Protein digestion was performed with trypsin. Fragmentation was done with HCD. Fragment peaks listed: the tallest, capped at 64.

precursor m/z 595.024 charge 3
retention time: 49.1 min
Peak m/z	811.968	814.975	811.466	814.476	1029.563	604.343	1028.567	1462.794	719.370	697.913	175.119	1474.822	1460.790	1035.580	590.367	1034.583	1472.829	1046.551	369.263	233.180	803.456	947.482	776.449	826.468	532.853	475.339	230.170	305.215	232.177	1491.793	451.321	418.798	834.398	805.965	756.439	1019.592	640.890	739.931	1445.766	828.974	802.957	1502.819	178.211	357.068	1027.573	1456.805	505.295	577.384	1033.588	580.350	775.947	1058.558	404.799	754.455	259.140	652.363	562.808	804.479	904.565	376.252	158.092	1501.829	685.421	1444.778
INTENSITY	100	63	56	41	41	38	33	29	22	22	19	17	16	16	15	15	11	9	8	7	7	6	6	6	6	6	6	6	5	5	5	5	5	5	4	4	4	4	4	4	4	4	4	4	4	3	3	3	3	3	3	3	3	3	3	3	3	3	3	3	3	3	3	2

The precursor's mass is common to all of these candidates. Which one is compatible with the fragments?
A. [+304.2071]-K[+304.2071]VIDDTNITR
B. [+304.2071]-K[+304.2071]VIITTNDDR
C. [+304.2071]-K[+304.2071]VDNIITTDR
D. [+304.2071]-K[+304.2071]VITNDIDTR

A, i.e. [+304.2071]-K[+304.2071]VIDDTNITR. b and y ions matched in the spectrum: 14 for A, 7 for B, 5 for C and 8 for D.

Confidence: high, 99%
Assignments:
| m/z | ion |
|---|---|
| 175.119 | y1 |
| 604.343 | y5 |
| 719.370 | y6 |
| 834.398 | y7 |
| 947.482 | y8 |
| 1046.551 | y9 |
| 369.263 | b1(2+) |
| 418.798 | b2(2+) |
| 475.339 | b3(2+) |
| 532.853 | b4(2+) |
| 590.367 | b5(2+) |
| 640.890 | b6(2+) |
| 697.913 | b7(2+) |
| 754.455 | b8(2+) |
| 158.092 | y1-NH3 |
| 259.140 | y2-NH3 |
| 305.215 | cleaved tag |